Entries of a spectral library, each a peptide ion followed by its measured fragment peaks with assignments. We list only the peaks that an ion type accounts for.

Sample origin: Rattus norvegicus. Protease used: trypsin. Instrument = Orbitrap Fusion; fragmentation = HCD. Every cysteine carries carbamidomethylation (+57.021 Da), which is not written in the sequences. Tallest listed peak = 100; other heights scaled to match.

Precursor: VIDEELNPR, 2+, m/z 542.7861
185.165 [54] (a2);
213.160 [15] (b2);
217.082 [1] (internal DE-CO);
229.120 [2] (internal ID);
245.077 [3] (internal DE);
255.145 [2] (y2-NH3);
272.171 [8] (y2);
325.188 [2] (internal LNP);
328.186 [4] (b3);
369.187 [2] (y3-NH3);
374.120 [3] (internal DEE);
386.217 [5] (y3);
487.202 [2] (internal IDEE);
499.297 [10] (y4);
628.339 [14] (y5);
739.370 [2] (y6-H2O);
757.382 [18] (y6);
854.399 [4] (y7-H2O);
855.379 [2] (y7-NH3);
872.409 [100] (y7);
985.491 [11] (y8)
Assignment confidence: near certain, 99%